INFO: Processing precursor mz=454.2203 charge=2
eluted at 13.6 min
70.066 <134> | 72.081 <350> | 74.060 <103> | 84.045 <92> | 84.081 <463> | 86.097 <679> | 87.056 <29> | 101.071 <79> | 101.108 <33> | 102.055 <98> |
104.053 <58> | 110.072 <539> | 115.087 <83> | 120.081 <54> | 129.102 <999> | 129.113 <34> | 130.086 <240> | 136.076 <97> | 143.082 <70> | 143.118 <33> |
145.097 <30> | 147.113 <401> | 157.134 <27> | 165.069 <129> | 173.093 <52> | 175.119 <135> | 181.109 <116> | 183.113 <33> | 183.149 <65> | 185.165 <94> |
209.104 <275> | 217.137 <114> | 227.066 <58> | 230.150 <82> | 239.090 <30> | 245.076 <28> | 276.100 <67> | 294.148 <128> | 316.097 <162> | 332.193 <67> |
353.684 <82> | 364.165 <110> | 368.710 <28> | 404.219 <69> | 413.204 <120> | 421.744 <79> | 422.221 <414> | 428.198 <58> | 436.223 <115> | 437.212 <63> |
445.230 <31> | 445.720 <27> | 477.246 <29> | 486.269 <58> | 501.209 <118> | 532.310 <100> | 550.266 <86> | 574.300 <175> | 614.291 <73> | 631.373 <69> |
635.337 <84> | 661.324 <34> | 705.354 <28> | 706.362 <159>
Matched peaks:
| m/z | ion |
|---|---|
| 84.045 | imm. E-H2O |
| 84.081 | imm. K-NH3 |
| 86.097 | imm. L/I |
| 101.108 | imm. K |
| 102.055 | imm. E |
| 104.053 | imm. M |
| 110.072 | imm. H |
| 129.102 | y1-H2O |
| 130.086 | y1-NH3 |
| 136.076 | imm. Y |
| 147.113 | y1 |
| 181.109 | a2 |
| 209.104 | b2 |
| 230.150 | y2-CH4SO |
| 294.148 | y2 |
| 422.221 | p-CH4SO²⁺ |
| 501.209 | b4 |
| 614.291 | b5 |
| 635.337 | y5-CH4SO |
Call: HAYEIM(ox)K, probability 98%
Modifications: oxidation on M6 | Molecular formula: C40H62N10O12S | Calculated mass: 906.4269 Da | Backbone bonds with an ion: 4 of 6 | Order not fixed by the main ion series: H1-A2, Y3-E4

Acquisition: Digestion of the proteins employed trypsin.